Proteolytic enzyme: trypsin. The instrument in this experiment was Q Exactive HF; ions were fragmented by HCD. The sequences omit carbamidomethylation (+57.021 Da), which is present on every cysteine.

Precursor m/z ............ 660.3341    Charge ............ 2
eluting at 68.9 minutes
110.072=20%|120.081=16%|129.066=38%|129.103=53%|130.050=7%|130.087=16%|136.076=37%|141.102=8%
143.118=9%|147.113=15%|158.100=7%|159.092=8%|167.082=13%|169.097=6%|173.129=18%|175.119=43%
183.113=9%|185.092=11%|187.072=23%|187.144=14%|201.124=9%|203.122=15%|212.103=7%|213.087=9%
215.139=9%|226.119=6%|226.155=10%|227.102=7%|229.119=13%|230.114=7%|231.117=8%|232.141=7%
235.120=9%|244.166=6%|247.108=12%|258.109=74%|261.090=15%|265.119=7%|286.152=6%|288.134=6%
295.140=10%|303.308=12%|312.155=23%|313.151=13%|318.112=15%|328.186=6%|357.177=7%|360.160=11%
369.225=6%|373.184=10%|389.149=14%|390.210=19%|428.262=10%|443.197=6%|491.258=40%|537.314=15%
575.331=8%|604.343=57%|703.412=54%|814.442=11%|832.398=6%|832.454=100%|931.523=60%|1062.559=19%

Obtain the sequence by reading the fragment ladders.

The precursor is at m/z 660.3341, its charge is 2+, and its neutral mass is 1318.654 Da.

Reading from the C-terminal end, the y series starts at water plus a proton (19.018):
y1 175.119: +156.101 = R
y3 390.210: +215.091 = a gap consistent with N + T, or Q + S
y4 491.258: +101.048 = T
y5 604.343: +113.085 = L/I
y6 703.412: +99.069 = V
y7 832.454: +129.042 = E
y8 931.523: +99.069 = V
y9 1062.559: +131.036 = M
Interval from the last y ion to the full peptide (MH+): 257.10 = a gap consistent with A + W, or C(+57.02) + P, or E + Q

Series: b; read from: N-terminus; start: a proton (1.007):
b 129.066: +128.059 = a gap consistent with Q, or A + G
b 258.109: +129.043 = E
b 389.149: +131.040 = M

Combined: <gap 128.059>EMVEVLT<gap 215.091>R. These steps give only the mass of each gap. Each L may be isoleucine.

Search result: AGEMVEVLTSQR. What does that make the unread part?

Gap 128.059 -> AG (128.059)
Gap 215.091 -> SQ (215.091)
Peptide mass: 1318.655 Da (calculated).

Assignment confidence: 99%
Peak assignments: 129.066 (b2), 175.119 (y1), 187.072 (internal GE), 187.144 (internal LT-CO), 201.124 (internal VE-CO), 203.122 (internal MV-CO), 215.139 (internal LT), 229.119 (internal VE), 230.114 (a3), 231.117 (internal MV), 258.109 (b3), 261.090 (internal EM), 286.152 (y2-NH3), 318.112 (internal GEM), 328.186 (internal VEV), 360.160 (internal EMV), 373.184 (y3-NH3), 389.149 (b4), 390.210 (y3), 491.258 (y4), 604.343 (y5), 703.412 (y6), 814.442 (y7-H2O), 832.454 (y7), 931.523 (y8), 1062.559 (y9)